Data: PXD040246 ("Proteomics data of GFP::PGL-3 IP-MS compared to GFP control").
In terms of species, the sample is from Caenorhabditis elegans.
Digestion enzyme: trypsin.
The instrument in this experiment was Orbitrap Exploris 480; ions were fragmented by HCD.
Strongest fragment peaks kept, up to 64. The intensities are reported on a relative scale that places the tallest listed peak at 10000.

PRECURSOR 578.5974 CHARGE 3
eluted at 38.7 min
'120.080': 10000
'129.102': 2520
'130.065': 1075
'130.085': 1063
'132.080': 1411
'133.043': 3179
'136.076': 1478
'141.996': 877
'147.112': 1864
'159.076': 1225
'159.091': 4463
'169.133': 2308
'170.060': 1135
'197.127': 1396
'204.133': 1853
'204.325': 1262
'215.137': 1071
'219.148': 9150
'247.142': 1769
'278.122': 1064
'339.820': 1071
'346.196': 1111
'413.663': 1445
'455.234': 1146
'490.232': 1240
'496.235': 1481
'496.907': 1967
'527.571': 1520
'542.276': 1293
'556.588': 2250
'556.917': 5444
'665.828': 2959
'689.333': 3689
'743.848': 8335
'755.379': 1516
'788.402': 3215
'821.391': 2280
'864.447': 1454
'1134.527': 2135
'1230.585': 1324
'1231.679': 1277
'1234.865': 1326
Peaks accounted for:
y1	147.112
y2	204.133
y4	455.234
y6	689.333
y7	788.402
y10	1134.527
y12^2	665.828
y1-18	129.102
y1-17	130.085
imm F	120.080
imm C(cam)	133.043
imm W	159.091
Call: WGC(cam)PVSC(cam)VVFSHNGK - strong
Modifications: carbamidomethylation on C3 and carbamidomethylation on C7; Matched intensity: 38%; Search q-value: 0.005; Protein: Rad60/SUMO-like domain-containing protein (CELE_T04A8.8, Q22144); Species: Caenorhabditis elegans; Measured neutral mass: 1732.770 Da; Stretches of unproven order: W1-C3, P4-V5, S6-V8, F10-S11, H12-N13